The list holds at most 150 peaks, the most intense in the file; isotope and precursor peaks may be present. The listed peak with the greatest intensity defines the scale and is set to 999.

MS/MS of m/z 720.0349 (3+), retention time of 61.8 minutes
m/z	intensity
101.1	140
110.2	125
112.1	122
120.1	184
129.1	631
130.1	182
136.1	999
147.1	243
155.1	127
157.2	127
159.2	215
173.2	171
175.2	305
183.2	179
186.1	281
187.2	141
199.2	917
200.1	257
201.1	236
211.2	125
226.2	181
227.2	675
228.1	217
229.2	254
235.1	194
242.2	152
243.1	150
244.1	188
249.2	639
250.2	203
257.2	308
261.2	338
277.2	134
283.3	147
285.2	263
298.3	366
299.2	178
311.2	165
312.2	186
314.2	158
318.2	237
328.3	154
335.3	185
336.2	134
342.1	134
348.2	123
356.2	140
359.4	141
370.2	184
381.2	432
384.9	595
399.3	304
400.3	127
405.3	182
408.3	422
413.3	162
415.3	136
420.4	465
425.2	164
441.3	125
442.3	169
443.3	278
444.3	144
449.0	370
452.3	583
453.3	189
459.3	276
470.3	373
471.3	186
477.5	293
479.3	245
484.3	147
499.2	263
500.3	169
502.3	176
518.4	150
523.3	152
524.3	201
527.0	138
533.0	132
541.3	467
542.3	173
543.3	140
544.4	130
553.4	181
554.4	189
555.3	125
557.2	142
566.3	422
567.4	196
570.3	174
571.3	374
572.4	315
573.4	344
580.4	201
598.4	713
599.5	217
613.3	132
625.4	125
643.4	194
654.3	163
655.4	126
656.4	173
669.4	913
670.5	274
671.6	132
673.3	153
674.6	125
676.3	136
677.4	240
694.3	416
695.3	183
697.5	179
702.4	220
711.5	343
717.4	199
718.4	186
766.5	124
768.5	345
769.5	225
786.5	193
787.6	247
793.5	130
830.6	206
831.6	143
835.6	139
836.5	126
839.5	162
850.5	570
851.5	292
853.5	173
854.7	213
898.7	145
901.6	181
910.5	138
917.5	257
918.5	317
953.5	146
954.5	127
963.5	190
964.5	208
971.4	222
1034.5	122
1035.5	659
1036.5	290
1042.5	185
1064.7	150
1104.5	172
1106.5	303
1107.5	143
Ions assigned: 147.1 = y1 +K, 261.2 = y2 +N, 408.3 = y3 +M[Oxidation], 479.3 = y4 +A, 566.3 = y5 +S, 694.3 = y6 +Q, 793.5 = y7 +V, 850.5 = y8 +G, 1035.5 = y10 +GQ, 1106.5 = y11 +A, 227.2 = b2 +[Delta:H(2)C(2)]-SL, 298.3 = b3 +A, 399.3 = b4 +T, 470.3 = b5 +A, 541.3 = b6 +A, 598.4 = b7 +G, 669.4 = b8 +A, 768.5 = b9 +V, 839.5 = b10 +A, 953.5 = b12 +GG, 477.5 = b12²⁺, 527.0 = b13²⁺ +V, 129.1 = y1-H2O, 677.4 = y6-NH3, 381.2 = b4-H2O, 452.3 = b5-H2O, 523.3 = b6-H2O, 199.2 = a2, 453.3 = b5-H2O iso1, 542.3 = b6 iso1, 567.4 = y5 iso1, 599.5 = b7 iso1, 670.5 = b8 iso1, 695.3 = y6 iso1, 851.5 = y8 iso1, 1036.5 = y10 iso1, 1107.5 = y11 iso1
Suggested sequence: [Delta:H(2)C(2)]-SLATAAGAVAGGVAGQGVQSAM[Oxidation]NK (90%)
Monoisotopic mass: 2157.0848 Da
Precursor mass error: -0.9 ppm
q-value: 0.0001
Measured neutral mass: 2157.083 Da
Stretches of unproven order: S1-L2, G15-Q16

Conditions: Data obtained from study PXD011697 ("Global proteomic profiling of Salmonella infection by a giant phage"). Digestion: trypsin. Instrument used: Orbitrap Fusion Lumos. Fragment m/z values are accurate only to about 0.5.